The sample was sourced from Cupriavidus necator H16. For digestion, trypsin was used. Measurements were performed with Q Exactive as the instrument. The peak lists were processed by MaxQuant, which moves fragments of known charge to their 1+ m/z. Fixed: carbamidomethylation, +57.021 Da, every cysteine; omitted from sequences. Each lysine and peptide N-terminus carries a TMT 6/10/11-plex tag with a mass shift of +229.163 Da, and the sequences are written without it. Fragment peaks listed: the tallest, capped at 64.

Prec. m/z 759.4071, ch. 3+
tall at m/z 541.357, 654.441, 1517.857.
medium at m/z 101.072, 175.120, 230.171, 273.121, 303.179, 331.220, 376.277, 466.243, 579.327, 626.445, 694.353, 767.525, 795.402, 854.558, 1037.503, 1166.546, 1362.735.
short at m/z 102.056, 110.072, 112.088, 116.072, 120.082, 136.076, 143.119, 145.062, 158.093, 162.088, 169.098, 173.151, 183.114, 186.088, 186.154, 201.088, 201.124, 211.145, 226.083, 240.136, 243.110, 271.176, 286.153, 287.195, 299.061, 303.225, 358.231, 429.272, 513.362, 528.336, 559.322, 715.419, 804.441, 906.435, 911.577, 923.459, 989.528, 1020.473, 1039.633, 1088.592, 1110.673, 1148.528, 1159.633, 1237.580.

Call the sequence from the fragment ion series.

The precursor ion (m/z 759.4071, charge 3+) has a neutral mass of 2275.199 Da.

y series, read from the C-terminus, beginning at water plus a proton (19.018):
y1 175.120: +156.102 = R
y2 303.179: +128.059 = Q
y3 466.243: +163.064 = Y
y4 579.327: +113.084 = L/I
y5 694.353: +115.026 = D
y6 795.402: +101.049 = T
y7 923.459: +128.057 = Q
y8 1037.503: +114.044 = N
y9 1166.546: +129.043 = E
y10 1237.580: +71.034 = A
End of the y ladder to MH+: 1038.63 = a gap, left open

b-ion series, N-terminus onward, starting at 1.007 (a proton):
b1 331.220: +330.213 = T with the terminal +229.16
b3 541.357: +210.137 = maybe L/I + P; order not shown
b4 654.441: +113.084 = L/I
b5 767.525: +113.084 = L/I
b6 854.558: +87.033 = S
b7 911.577: +57.019 = G
b8 1039.633: +128.056 = Q
b9 1110.673: +71.040 = A

Together the steps give T<gap 210.137>LLSGQAENQTDLYQR, with each open stretch written as its mass. Leu and Ile weigh the same, so both are written L.

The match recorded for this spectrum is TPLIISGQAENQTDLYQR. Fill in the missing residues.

The gap of 210.137 is PL, calculated 210.137.
Total: 2275.201 Da calculated, 2275.199 Da from the precursor.

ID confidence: 0.99
Peak annotations: imm. Q = 101.072, imm. E = 102.056, imm. R-NH3 = 112.088, imm. Y = 136.076, internal SG = 145.062, y1-NH3 = 158.093, y1 = 175.120, internal IS-H2O = 183.114, internal GQ = 186.088, internal AE = 201.088, internal IS = 201.124, internal PL = 211.145, cleaved tag = 230.171, internal NQ = 243.110, internal SGQ = 273.121, y2-NH3 = 286.153, y2 = 303.179, a1 = 303.225, b1 = 331.220, y3 = 466.243, a3 = 513.362, b3 = 541.357, y4 = 579.327, a4 = 626.445, b4 = 654.441, y5 = 694.353, b5 = 767.525, y6 = 795.402, b6 = 854.558, y7-NH3 = 906.435, b7 = 911.577, y7 = 923.459, y8-NH3 = 1020.473, y8 = 1037.503, b8 = 1039.633, b9 = 1110.673, y9-H2O = 1148.528, y9 = 1166.546, y10 = 1237.580